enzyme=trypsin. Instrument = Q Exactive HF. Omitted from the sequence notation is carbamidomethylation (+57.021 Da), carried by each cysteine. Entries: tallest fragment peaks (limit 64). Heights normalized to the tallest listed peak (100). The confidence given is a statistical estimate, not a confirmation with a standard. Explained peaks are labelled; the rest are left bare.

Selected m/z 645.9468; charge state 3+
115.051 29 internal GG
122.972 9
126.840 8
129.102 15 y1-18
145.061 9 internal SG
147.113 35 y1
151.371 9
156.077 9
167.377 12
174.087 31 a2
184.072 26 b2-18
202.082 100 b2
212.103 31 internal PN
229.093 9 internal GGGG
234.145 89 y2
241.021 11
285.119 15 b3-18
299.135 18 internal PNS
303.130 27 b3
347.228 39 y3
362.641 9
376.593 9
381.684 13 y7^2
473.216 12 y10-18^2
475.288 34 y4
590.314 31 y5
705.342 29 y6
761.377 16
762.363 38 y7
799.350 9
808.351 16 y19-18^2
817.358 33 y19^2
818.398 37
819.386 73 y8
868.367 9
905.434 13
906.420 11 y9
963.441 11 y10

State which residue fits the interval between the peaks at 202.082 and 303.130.
Difference 101.048, in line with threonine (T) (residue mass 101.048).

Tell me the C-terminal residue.
Lysine (K)

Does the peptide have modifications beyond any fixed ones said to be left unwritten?
Yes. Mods: deamidation on N17.

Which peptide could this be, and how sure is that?
NSTPNSSGGGGGGSGGN(+0.98)DQLSK - 90%; alternatively NSTPN(+0.98)SSGGGGGGSGGNDQLSK - 5%
The peaks do not settle the modification site.

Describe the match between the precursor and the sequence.
The calculated m/z equals 645.9473; accordingly, the error equals -0.8 ppm.

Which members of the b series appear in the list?
b2 and b3.

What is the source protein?
RNA-binding motif, single-stranded-interacting protein 2 (Rbms2, Q8VC70), residues 36 to 57.

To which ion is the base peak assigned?
The ion observed at m/z 202.082 is b2. It represents the first 2 residues (NS), charge 1+.